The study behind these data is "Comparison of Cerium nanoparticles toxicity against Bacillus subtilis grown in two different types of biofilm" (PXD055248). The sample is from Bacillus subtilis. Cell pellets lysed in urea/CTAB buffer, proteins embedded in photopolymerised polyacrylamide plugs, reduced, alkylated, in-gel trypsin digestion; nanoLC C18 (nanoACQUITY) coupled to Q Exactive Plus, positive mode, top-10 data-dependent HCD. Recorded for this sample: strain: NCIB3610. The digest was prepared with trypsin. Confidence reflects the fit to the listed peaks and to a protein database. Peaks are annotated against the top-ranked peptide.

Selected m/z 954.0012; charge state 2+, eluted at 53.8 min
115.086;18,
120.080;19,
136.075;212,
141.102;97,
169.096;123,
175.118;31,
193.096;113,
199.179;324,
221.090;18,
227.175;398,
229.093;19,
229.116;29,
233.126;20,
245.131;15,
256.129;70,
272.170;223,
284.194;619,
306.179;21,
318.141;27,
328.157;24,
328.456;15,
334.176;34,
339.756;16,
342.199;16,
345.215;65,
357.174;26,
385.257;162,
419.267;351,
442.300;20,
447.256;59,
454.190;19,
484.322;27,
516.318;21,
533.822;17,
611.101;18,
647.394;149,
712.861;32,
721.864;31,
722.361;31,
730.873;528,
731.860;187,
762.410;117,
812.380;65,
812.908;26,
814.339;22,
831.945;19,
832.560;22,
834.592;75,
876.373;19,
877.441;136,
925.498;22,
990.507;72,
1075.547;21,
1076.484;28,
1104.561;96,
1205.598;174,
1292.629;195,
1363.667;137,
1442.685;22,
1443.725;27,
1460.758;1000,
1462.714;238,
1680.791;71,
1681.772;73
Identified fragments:
175.118,y1 +R
272.170,y2 +P
385.257,y3 +L
484.322,y4 +V
647.394,y5 +Y
762.410,y6 +D
877.441,y7 +D
990.507,y8 +L
1104.561,y9 +N
1205.598,y10 +T
1292.629,y11 +S
1363.667,y12 +A
1460.758,y13 +P
730.873,y13^2+
1680.791,y15 +GY
227.175,b2 +LL
284.194,b3 +G
447.256,b4 +Y
1443.725,y13-17
721.864,y13-18^2+
722.361,y13-17^2+
199.179,a2
141.102,int PA-28
169.096,int PA
193.096,int GY-28
221.090,int GY
229.116,int LD
256.129,int PAS
318.141,int GYP
334.176,int LGY
357.174,int PAST
136.075,immonium Y
What it could be: {"LLGYPASTNLDDYVLPR": "near certain"}
Mods: none | Chemical formula: C87H135N21O27 | Calculated monoisotopic mass: 1905.9836 Da | Mass error: +2.2 ppm | Intensity explained: 77% | Bonds covered: 15 of 16 | Protein match: DNA integrity scanning protein DisA (disA, P37573) | Position in protein: 276-292 | Taxon: Bacillus subtilis